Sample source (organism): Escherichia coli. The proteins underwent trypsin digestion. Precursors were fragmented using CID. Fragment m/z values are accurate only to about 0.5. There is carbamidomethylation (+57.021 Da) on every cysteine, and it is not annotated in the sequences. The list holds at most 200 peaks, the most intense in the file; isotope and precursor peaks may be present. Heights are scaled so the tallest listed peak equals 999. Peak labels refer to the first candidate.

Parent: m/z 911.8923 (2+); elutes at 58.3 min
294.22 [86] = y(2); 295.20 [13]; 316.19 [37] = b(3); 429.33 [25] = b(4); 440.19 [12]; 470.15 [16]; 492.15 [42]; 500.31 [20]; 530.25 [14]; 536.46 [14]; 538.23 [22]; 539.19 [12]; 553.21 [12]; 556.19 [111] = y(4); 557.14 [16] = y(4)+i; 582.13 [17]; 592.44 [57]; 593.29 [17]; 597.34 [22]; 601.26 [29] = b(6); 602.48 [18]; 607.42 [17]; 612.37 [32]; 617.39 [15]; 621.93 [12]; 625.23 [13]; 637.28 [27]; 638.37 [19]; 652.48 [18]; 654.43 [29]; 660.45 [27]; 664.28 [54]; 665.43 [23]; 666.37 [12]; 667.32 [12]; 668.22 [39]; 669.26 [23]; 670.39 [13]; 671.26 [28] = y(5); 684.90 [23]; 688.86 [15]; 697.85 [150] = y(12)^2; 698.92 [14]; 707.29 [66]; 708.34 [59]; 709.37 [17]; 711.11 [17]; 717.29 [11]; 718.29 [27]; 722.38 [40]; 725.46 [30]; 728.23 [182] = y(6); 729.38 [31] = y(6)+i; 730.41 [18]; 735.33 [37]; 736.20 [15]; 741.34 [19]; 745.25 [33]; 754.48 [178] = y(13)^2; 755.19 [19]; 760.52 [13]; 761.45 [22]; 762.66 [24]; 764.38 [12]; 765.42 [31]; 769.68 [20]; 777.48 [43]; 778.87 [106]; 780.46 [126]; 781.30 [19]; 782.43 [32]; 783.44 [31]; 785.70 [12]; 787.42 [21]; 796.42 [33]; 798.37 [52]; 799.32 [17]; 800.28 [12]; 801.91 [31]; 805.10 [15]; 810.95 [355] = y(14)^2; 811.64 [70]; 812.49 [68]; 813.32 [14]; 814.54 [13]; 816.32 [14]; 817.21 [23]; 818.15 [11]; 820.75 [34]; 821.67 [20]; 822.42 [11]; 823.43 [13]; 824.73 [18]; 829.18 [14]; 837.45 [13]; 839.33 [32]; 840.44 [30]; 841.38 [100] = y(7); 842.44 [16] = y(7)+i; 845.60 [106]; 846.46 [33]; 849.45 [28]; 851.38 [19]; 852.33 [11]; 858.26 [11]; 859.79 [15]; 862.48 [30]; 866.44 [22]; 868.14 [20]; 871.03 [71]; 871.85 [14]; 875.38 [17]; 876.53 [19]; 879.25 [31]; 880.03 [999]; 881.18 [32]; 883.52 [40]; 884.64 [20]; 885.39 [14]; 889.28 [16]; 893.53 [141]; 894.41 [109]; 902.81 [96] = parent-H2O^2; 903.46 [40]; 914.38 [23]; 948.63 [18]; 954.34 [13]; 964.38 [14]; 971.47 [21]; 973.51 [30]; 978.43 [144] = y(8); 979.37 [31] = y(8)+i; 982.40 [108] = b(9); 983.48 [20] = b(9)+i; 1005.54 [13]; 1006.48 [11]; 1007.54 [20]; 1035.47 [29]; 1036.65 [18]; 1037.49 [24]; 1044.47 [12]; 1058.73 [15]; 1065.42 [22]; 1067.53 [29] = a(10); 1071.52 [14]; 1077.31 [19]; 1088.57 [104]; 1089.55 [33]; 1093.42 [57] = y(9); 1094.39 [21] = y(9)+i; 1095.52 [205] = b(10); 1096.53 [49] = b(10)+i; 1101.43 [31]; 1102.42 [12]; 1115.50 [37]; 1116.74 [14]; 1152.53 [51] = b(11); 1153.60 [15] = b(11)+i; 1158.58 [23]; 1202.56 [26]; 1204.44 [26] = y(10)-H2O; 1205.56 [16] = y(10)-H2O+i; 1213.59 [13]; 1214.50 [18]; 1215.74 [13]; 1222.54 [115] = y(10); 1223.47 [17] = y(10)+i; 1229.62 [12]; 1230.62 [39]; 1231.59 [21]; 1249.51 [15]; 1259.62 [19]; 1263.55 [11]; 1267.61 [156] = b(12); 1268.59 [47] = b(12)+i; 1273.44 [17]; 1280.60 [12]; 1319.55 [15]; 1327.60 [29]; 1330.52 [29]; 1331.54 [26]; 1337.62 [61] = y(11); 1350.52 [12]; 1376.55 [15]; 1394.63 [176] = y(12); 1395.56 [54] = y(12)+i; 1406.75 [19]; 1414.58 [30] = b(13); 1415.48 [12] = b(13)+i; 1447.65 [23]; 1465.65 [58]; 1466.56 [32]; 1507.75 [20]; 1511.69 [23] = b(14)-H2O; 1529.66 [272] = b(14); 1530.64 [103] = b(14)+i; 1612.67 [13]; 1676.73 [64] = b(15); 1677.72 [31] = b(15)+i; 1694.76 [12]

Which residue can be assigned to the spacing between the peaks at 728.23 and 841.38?
The gap is 113.15, which matches leucine or isoleucine (L/I), residue mass 113.08.

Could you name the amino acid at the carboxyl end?
Residue: lysine (K).

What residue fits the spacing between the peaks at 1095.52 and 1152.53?
Difference 57.01, in line with glycine (G) (residue mass 57.02).

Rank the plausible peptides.
SDILGDEDHLGDM(ox)DFK - very high, 99%

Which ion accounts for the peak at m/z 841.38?
That's y(7) at m/z 841.38, in other words the last 7 residues (LGDMDFK), charge 1+.

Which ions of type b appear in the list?
b3, b4, b6, b9, b10, b11, b12, b13, b14 and b15.

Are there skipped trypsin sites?
No missed sites.